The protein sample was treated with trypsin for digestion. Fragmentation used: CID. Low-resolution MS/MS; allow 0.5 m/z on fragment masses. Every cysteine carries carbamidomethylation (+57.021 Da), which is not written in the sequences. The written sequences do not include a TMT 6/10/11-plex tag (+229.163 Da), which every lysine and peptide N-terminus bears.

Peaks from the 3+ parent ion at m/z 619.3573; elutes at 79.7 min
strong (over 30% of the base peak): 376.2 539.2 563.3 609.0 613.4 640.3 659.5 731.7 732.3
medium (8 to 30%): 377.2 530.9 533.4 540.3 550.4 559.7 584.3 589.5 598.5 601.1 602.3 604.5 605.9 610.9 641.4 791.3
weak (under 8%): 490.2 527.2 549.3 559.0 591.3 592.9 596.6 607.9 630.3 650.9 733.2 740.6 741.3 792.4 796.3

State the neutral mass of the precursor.
By the relation M = (m/z − 1.00728) × 3, M is 1855.050 Da.

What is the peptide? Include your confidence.
  VDSFLPATGVTYK | 0.99

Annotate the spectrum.
ion	m/z
y1	376.2
y2	539.2
y3	640.3
y5	796.3
y8++	533.4
b5	791.3
b8++	530.9
b9++	559.7
b10++	609.0
b11++	659.5
b9-H2O++	550.4
precursor-H2O+++	613.4
y1 isotope	377.2
y2 isotope	540.3
y3 isotope	641.4
b5 isotope	792.4

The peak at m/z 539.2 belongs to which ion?
m/z 539.2 is due to y2, that is, the last 2 residues (YK), charge 1+.

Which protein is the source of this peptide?
Protein FAM171B (Fam171b, Q14CH0), residues 228 to 240.

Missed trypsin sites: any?
Missed cleavages: none.

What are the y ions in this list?
y1, y2, y3, y5 and y8.